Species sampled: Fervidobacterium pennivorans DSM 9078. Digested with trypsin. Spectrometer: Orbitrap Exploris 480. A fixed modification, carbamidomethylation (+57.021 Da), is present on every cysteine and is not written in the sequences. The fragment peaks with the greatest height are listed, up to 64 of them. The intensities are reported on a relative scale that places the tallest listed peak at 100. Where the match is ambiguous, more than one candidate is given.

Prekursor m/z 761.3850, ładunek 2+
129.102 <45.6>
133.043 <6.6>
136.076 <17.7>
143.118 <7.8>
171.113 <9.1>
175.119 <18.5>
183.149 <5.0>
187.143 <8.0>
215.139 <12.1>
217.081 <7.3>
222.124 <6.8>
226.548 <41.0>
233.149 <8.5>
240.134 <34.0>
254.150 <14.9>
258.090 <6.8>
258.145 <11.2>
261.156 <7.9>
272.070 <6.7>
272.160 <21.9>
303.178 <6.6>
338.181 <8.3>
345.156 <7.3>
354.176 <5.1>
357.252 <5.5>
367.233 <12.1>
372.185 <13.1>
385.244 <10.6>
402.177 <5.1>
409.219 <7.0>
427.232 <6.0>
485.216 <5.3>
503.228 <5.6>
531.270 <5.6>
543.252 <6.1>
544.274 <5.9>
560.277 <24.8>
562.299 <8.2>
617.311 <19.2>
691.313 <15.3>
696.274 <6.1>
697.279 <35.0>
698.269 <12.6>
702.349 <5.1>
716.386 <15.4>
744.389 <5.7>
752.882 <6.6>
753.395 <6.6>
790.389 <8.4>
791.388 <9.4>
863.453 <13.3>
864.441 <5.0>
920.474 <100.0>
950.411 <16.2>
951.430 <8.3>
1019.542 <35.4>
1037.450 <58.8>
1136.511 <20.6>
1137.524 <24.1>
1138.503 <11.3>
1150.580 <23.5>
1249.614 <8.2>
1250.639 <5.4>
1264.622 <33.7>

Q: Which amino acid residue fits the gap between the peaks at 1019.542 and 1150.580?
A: The spacing of 131.038 matches methionine (M), whose residue mass is 131.040.

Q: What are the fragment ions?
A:
175.119 y1
303.178 y3
617.311 y5
716.386 y6
863.453 y7
920.474 y8
1019.542 y9
1150.580 y10
1264.622 y11
258.145 b2
372.185 b3
503.228 b4
240.134 b2-18
354.176 b3-18
485.216 b4-18
752.882 precursor-17^2+

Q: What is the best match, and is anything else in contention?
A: EKNMVGFVWQGAR, firm, 99%

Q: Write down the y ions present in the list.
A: y1, y3, y5, y6, y7, y8, y9, y10 and y11.

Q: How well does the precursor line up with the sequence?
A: Taking 761.3852 as the calculated m/z, the error equals -0.2 ppm.